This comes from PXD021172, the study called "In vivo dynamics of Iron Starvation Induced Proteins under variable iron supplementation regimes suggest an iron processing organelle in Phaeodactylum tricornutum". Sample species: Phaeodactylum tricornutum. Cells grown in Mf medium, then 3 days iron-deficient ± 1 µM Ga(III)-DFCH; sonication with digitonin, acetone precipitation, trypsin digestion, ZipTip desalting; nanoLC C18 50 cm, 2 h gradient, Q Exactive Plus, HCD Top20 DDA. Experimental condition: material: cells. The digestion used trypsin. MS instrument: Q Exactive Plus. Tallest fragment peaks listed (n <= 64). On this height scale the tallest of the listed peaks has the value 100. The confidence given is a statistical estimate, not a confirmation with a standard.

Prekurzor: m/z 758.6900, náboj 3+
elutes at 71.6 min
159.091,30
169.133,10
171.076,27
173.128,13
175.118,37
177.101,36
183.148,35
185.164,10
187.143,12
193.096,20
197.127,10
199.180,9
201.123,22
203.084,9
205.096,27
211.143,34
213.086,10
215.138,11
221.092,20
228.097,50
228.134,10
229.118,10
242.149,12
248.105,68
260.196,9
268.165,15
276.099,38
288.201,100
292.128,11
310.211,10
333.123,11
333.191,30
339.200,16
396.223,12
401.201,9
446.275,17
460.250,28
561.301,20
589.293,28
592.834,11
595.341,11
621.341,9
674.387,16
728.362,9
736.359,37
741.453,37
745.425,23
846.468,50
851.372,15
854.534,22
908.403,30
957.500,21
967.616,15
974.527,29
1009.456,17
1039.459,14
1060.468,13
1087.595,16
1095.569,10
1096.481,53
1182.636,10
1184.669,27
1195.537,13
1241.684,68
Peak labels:
mz,ion
175.118,y1
177.101,a2
205.096,b2
288.201,y2
310.211,int PLV
460.250,y4
589.293,y5
736.359,y6
908.403,y7
1009.456,y8
1096.481,y9
Top candidate: GFLGYSDEPLVSTD[Carbamidomethyl]FEGDLR (0.75)
Neutral mass: 2273.048 Da